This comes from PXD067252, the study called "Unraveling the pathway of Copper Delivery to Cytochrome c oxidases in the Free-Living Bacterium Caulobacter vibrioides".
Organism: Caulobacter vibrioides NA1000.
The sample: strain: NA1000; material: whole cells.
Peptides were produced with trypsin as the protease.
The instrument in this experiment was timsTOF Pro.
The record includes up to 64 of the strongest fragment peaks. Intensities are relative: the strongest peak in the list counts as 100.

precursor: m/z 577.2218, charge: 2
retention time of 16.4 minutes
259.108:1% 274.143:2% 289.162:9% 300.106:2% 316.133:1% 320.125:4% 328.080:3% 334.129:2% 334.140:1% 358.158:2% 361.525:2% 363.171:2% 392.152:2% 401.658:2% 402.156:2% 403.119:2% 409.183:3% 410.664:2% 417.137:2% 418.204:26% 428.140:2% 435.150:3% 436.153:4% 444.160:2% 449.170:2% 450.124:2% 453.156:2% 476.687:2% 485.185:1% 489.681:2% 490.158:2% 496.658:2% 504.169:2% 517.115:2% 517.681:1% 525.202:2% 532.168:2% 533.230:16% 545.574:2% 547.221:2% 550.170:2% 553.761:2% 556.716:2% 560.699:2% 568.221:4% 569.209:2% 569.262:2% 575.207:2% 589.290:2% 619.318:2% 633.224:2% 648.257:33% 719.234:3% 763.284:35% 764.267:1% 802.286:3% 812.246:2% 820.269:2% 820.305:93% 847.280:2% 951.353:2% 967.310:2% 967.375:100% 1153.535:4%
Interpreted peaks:
y3: 289.162
y4: 418.204
y5: 533.230
y6: 648.257
y7: 763.284
y8: 820.305
y9: 967.375
b3: 334.140
b3-H2O: 316.133
b8-H2O: 847.280
prec-H2O²⁺: 568.221
internal FGD: 320.125
internal FGDD: 435.150
Hits:
#1 GEFGDDDEGGR | 99%
Modifications: none
Molecular formula: C45H64N14O22
Monoisotopic mass: 1152.4320 Da
Precursor mass error: -2.5 ppm
Explained intensity: 76%
Cleavages seen: 7 of 10
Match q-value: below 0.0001
Species: Caulobacter vibrioides
Neutral mass: 1152.429 Da
Residues the ladder does not order: G1-E2, G9-R11